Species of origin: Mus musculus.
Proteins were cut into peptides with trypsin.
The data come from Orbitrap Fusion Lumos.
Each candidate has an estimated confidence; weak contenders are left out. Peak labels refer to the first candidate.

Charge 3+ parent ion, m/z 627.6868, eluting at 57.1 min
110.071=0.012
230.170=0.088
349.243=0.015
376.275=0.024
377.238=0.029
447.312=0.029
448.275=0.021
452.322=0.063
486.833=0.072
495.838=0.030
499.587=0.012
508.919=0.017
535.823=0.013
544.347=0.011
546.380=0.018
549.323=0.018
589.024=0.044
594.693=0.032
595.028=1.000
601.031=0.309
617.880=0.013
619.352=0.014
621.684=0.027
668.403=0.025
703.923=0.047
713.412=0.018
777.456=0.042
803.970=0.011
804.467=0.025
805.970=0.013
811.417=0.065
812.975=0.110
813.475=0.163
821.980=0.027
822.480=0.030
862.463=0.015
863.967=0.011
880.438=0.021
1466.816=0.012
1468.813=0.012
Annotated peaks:
- 376.275: y1
- 447.312: y2
- 546.380: y3
- 452.322: y4^2
- 535.823: y5^2
- 377.238: b1
- 448.275: b2
- 549.323: b3
- 811.417: b5
- 486.833: y5-98^2
- 544.347: y6-98^2
- 617.880: y7-98^2
- 668.403: y8-98^2
- 703.923: y9-98^2
- 880.438: b6-98
- 619.352: b7-98^2
- 349.243: a1
- 595.028: precursor-98^3
- 621.684: precursor-18^3
- 230.170: cleaved tag
Best candidate: (tmt)-FATFDS(ph)K(tmt)VAK(tmt)
Confidence: secure
Chemical formula: C76[13C]12H141N15[15N]3O24P; Share of listed intensity explained: 63%; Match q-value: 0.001; Protein: Calsequestrin-1 (Casq1, O09165); Order not shown by the fragments: F4-D5